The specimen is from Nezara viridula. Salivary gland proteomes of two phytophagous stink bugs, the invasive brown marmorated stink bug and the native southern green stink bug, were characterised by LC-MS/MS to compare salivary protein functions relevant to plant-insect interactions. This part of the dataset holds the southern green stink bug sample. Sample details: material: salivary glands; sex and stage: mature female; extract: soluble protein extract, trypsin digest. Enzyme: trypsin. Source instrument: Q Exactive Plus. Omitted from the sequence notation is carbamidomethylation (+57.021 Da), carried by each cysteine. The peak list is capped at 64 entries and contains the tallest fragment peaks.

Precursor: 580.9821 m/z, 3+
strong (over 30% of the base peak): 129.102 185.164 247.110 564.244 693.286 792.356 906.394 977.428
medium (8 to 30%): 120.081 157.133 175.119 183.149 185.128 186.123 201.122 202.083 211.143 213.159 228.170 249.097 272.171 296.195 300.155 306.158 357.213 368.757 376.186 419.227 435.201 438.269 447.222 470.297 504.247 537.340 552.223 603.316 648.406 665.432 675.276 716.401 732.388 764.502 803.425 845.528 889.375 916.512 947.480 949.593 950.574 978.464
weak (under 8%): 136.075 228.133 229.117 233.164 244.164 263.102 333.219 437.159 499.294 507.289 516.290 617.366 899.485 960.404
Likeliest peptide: VKPLLNVANVEEEMR, secure
Modifications: none | Elemental formula: C75H129N21O24S | Precursor mass error: +0.3 ppm | Share of listed intensity explained: 43% | Bond coverage: 10 of 14 | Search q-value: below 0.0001 | Protein match: Myosin heavy chain (NEZAVI_LOCUS9245, A0A9P0HDG2) | Protein positions: 843-857 | Observed mass: 1739.924 Da | Order not fixed by the main ion series: V1-K2, P3-N6
Peak assignments: y5 at 693.29, y7 at 906.39, y4 at 564.24, y6 at 792.36, y8 at 977.43, y1 at 175.12, b2 at 228.17, b6 at 665.43, y5-H2O at 675.28, b7 at 764.50, y2 at 306.16, int(PLLN) at 438.27, int(PLLNV) at 537.34, b2-NH3 at 211.14, b6-NH3 at 648.41, y7-NH3 at 889.38, y3 at 435.20, int(VE-CO) at 201.12, int(VE) at 229.12, b6^2 at 333.22, int(LN) at 228.13, y8-NH3 at 960.40